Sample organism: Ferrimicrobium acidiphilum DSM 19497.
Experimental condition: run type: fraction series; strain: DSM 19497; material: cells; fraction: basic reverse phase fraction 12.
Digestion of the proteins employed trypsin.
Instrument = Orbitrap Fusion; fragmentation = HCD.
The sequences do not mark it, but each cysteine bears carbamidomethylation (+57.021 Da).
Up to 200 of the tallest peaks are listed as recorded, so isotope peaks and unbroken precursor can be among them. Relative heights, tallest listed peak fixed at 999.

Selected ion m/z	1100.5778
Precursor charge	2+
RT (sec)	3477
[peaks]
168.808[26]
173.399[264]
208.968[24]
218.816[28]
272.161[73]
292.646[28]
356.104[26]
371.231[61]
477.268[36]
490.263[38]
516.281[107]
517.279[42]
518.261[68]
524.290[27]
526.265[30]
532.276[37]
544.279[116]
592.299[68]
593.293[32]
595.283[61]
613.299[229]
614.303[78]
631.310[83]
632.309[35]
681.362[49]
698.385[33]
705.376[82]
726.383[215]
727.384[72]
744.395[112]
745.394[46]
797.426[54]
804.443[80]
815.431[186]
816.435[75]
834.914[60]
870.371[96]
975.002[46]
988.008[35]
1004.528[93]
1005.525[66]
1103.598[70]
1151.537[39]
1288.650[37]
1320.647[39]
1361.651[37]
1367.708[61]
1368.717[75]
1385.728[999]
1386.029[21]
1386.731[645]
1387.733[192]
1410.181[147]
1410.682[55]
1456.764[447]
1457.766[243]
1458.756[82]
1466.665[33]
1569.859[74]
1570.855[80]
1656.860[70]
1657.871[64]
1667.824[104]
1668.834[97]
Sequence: [+26.0157]-LSGPYSLAPNAVAEVIDTQTK [0.70] / other [0.30]
Measured neutral mass: 2199.141 Da
Matched peaks:
272.161 internal-SLA
477.268 y4
516.281 a5
526.265 b5-H2O
532.276 internal-PYSLA
544.279 b5
592.299 y5
613.299 b6-H2O
614.303 b6-H2O iso1
631.310 b6
632.309 b6 iso1
705.376 y6
726.383 b7-H2O
727.384 b7-H2O iso1
744.395 b7
745.394 b7 iso1
797.426 b8-H2O
804.443 y7
815.431 b8
816.435 b8 iso1
1004.528 y9
1005.525 y9 iso1
1103.598 y10
1367.708 y13-H2O
1368.717 y13-NH3
1385.728 y13
1386.731 y13 iso1
1387.733 y13 iso2
1456.764 y14
1457.766 y14 iso1
1569.859 y15
1570.855 y15 iso1